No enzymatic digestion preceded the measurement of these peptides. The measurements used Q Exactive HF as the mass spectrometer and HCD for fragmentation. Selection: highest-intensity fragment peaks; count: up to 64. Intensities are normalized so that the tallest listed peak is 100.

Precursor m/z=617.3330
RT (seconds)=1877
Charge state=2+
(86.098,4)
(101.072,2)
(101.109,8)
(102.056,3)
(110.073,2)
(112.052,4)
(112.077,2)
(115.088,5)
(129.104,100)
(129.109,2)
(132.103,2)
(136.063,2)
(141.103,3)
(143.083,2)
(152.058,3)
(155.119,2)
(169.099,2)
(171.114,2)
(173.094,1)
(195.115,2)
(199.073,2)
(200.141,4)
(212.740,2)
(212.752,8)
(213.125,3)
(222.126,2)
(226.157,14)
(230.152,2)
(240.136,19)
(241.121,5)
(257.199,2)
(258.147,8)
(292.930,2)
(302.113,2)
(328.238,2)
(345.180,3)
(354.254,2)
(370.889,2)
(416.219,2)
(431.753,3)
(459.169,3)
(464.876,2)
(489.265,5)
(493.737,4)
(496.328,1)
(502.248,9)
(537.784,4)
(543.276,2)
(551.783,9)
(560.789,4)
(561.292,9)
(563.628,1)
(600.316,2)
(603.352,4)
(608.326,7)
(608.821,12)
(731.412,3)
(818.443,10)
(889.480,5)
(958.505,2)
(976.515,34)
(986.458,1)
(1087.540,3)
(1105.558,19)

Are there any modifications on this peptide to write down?
No reportable modification.

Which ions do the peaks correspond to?
132.103 = y(1), 603.352 = y(5), 731.412 = y(6), 818.443 = y(7), 889.480 = y(8), 976.515 = y(9), 1105.558 = y(10), 258.147 = b(2), 345.180 = b(3), 416.219 = b(4), 502.248 = b(9)^2, 551.783 = b(10)^2, 958.505 = y(9)-H2O, 1087.540 = y(10)-H2O, 240.136 = b(2)-H2O, 241.121 = b(2)-NH3, 986.458 = b(9)-NH3, 493.737 = b(9)-NH3^2, 101.109 = a(1), 230.152 = a(2), 608.326 = p-H2O^2, 608.821 = p-NH3^2, 86.098 = immonium L/I, 101.072 = immonium Q, 102.056 = immonium E

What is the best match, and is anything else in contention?
KESASQTRDVL
Assignment confidence: 99%
Runners-up: nothing close

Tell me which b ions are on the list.
b2, b3, b4, b9 and b10.